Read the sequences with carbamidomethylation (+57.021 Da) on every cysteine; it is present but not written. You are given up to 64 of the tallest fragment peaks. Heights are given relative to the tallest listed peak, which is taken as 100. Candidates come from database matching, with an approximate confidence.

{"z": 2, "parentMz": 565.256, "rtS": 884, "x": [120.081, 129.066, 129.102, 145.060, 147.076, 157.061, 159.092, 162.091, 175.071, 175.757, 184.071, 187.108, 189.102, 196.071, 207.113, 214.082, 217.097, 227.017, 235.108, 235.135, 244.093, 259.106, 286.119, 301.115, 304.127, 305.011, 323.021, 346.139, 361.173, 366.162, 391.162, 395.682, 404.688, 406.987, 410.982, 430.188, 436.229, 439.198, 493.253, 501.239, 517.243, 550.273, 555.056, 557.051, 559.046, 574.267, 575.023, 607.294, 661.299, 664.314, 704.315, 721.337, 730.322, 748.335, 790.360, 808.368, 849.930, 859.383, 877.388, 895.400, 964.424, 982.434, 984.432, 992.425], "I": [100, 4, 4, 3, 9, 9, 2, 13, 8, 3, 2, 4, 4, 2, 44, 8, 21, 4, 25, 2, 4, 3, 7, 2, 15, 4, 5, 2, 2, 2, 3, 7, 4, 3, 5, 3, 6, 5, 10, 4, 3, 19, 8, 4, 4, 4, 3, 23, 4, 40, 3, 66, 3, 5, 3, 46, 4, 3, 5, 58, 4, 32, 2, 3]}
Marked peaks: immonium F at 120.081, internal SG at 145.060, internal SS-CO at 147.076, internal SS-H2O at 157.061, internal SS at 175.071, a2 at 207.113, b2-H2O at 217.097, b2 at 235.108, b3-H2O at 304.127, y9^2 at 361.173, b4-H2O at 391.162, y10-H2O^2 at 395.682, y10^2 at 404.688, y4 at 436.229, y11-H2O^2 at 439.198, y5 at 493.253, y6 at 550.273, y7 at 607.294, y8 at 664.314, y9-NH3 at 704.315, y9 at 721.337, y10-H2O at 790.360, y10 at 808.368, y11-H2O at 877.388, y11 at 895.400, b12 at 964.424, y12 at 982.434
Peptide matches:
1. FSSSGGGGGGGRF (confidence 0.99)
PTMs: none
Monoisotopic mass: 1128.4948 Da
Share of listed intensity explained: 79%
Bonds covered: 10 of 12
Cleavage: one end was not made by the enzyme
Stretches of unproven order: G10-R12

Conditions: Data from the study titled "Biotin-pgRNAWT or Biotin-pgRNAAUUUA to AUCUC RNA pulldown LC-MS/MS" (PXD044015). This one is from Homo sapiens. Sample conditions: material: cell lysate; extract: RNA pulldown eluate (biotinylated pgRNA bait). The enzyme used for digestion was trypsin. Tandem mass spectra were obtained on Orbitrap Exploris 480 by means of HCD fragmentation.